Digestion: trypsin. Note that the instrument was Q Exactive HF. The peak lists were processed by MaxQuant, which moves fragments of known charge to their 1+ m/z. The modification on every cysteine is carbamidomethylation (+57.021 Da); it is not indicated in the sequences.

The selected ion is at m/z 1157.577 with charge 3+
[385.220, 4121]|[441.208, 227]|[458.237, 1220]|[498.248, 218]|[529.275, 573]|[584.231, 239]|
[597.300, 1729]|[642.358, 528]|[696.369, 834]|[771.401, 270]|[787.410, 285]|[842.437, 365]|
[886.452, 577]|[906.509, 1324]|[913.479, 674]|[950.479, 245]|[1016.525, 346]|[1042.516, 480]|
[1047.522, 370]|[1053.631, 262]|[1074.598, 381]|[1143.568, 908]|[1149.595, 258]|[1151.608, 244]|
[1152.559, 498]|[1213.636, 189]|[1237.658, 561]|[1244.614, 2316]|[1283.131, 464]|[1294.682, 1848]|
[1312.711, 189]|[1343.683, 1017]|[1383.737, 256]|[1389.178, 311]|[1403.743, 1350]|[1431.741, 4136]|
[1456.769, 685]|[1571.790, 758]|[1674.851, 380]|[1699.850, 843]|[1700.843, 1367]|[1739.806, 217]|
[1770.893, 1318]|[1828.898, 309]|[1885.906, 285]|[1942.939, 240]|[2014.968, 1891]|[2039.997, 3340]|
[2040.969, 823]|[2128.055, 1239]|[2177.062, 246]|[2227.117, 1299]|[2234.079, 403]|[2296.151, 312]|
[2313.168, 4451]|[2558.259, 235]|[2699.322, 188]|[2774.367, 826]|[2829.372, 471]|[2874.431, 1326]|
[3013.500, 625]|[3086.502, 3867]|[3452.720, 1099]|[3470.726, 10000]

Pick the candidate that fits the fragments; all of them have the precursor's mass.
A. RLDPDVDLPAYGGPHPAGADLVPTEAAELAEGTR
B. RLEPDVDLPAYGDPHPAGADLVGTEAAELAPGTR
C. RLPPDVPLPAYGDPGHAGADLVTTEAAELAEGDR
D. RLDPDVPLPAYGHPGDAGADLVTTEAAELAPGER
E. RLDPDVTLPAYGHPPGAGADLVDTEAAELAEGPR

RLDPDVPLPAYGHPGDAGADLVTTEAAELAPGER, labeled D. Matched b and y ions by option: 18 for A, 0 for B, 1 for C, 39 for D and 17 for E.

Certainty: confident
Labelled peaks: p at 3470.726 | b13 at 1431.741 | b3 at 385.220 | y31 at 3086.502 | y21 at 2039.997 | y12 at 1244.614 | b20 at 2014.968 | b12 at 1294.682 | b5 at 597.300 | b16 at 1700.843 | a13 at 1403.743 | y29 at 2874.431 | b8 at 906.509 | y18 at 1770.893 | b22 at 2227.117 | b21 at 2128.055 | y4 at 458.237 | y13 at 1343.683 | y11 at 1143.568 | y17 at 1699.850 | b6 at 696.369 | y15 at 1571.790 | y14 at 1456.769 | y9 at 913.479 | b30 at 3013.500 | b17++ at 886.452 | y5 at 529.275 | b11 at 1237.658 | y6 at 642.358 | y10 at 1042.516 | b28 at 2829.372 | y23 at 2234.079 | b10 at 1074.598 | y8 at 842.437 | b18 at 1828.898 | y19 at 1885.906 | y7 at 771.401 | y22 at 2177.062 | b19++ at 950.479 | y20 at 1942.939 | b25 at 2558.259 | y4-NH3 at 441.208